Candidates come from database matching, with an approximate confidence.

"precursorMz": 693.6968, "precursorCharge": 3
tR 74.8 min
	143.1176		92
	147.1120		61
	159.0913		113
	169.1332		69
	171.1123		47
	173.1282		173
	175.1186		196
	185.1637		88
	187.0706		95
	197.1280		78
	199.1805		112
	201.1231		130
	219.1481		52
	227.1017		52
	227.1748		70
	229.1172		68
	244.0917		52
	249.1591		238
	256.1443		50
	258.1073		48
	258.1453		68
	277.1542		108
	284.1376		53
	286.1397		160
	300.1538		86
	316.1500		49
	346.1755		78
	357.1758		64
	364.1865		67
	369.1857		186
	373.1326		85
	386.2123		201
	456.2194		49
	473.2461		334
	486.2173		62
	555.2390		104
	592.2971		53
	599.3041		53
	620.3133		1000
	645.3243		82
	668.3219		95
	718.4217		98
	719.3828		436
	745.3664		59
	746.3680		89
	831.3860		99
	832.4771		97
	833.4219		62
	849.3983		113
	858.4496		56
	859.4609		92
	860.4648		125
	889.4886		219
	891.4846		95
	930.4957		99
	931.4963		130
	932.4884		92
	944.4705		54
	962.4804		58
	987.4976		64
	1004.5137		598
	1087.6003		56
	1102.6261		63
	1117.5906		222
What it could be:
1. LYSLDAGEIIN(deam)GLVFSPNR (very strong, 99%)
Modifications: deamidation on N11
Formula: C94H147N23O30
Calculated monoisotopic mass: 2078.0684 Da
Share of listed intensity explained: 72%
Protein: Uncharacterized protein (PHATRDRAFT_28694, B7G365)
Species: Phaeodactylum tricornutum
Precursor neutral mass: 2078.069 Da
Order not shown by the fragments: L1-Y2, L4-D5, A6-E8, G12-L13, P17-N18
Assigned peaks: 143.1176 is internal GL-CO, 171.1123 is internal GL, 173.1282 is internal SL-CO, 175.1186 is y1, 187.0706 is internal DA, 199.1805 is internal II-CO, 201.1231 is internal SL, 227.1748 is internal II, 229.1172 is internal LD, 244.0917 is internal DAG, 249.1591 is a2, 258.1073 is internal AGE, 277.1542 is b2, 286.1397 is internal IN(deam)G, 300.1538 is internal LDA, 316.1500 is internal SLD, 346.1755 is b3-H2O, 357.1758 is internal LDAG, 364.1865 is b3, 369.1857 is y3-NH3, 373.1326 is internal DAGE, 386.2123 is y3, 456.2194 is y4-NH3, 473.2461 is y4, 592.2971 is b5, 620.3133 is y5, 645.3243 is b6-H2O, 719.3828 is y6, 831.3860 is b8-H2O, 849.3983 is b8, 858.4496 is y16++, 889.4886 is y8, 944.4705 is b9-H2O, 962.4804 is b9, 1004.5137 is y9, 1117.5906 is y10

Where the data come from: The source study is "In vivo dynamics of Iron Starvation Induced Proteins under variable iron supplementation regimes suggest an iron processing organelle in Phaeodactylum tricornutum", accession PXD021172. The specimen is from Phaeodactylum tricornutum. The sample: material: cells. Proteolysis: trypsin. Mass spectrometer: Q Exactive Plus.